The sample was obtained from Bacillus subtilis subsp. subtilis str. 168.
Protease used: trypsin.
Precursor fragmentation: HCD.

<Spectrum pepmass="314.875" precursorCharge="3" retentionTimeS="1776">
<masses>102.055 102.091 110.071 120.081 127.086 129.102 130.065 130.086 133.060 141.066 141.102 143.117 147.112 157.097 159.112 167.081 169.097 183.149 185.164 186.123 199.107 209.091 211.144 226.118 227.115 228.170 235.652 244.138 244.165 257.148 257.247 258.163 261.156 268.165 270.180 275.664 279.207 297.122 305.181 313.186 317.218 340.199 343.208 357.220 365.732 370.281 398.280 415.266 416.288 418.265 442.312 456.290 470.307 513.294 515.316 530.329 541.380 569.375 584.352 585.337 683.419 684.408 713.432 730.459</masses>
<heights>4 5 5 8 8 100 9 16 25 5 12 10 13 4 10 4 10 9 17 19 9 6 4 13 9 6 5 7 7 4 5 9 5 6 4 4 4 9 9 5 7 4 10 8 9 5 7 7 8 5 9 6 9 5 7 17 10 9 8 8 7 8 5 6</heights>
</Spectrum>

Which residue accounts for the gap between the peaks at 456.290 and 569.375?
Gap 113.085: leucine or isoleucine (L/I), residue mass 113.084.

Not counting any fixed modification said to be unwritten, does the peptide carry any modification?
None to report.

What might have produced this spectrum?
LVSRLINK
How sure: 0.99

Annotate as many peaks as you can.
129.102 is y1-H2O, 130.086 is y1-NH3, 147.112 is y1, 185.164 is a2, 235.652 is y4-NH3++, 244.165 is y4++, 261.156 is y2, 365.732 is y6++, 415.266 is y7++, 456.290 is b4, 541.380 is a5, 569.375 is b5, 713.432 is y6-NH3, 730.459 is y6

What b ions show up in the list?
b4 and b5.